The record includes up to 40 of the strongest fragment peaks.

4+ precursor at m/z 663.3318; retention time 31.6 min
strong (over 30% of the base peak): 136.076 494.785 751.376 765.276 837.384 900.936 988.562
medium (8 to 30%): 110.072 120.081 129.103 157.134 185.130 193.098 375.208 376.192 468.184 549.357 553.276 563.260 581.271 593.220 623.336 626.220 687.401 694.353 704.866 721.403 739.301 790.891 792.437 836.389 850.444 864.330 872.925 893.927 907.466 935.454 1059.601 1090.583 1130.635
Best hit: HDQSILGVGYGDYDAAPVAGDVFKR
Match confidence: firm
Theoretical neutral mass: 2649.2823 Da | Mass error: +5.9 ppm | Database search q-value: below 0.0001 | Species: Nitratidesulfovibrio vulgaris | Order taken from the database: H1-S4, G11-D12, P17-V18, G20-D21, V22-R25
Interpreted peaks:
y4	549.357
y6 +GD	721.403
y7 +A	792.437
y9 +PV	988.562
y9^2+	494.785
y10 +A	1059.601
y11 +A	1130.635
y12^2+ +D	623.336
y13^2+ +Y	704.866
y15^2+ +GD	790.891
y17^2+ +GY	900.936
b4	468.184
b5 +I	581.271
b6 +L	694.353
b7 +G	751.376
b7^2+	376.192
b8 +V	850.444
b9 +G	907.466
b5-18	563.260
a5	553.276
imm H	110.072
imm F	120.081
imm Y	136.076

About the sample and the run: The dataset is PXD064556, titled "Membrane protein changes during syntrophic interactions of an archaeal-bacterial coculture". Species listed for the study: Nitratidesulfovibrio vulgaris str. Hildenborough and Methanococcus maripaludis S2. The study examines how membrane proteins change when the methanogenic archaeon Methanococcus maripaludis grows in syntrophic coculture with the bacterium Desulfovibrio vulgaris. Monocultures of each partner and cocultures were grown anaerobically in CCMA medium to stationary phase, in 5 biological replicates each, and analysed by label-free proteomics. Conditions of this sample: material: whole cells; medium: CCMA medium, anaerobic, 37 °C; time: stationary phase. The protease here was trypsin. The instrument in this experiment was Orbitrap Exploris 480; ions were fragmented by HCD.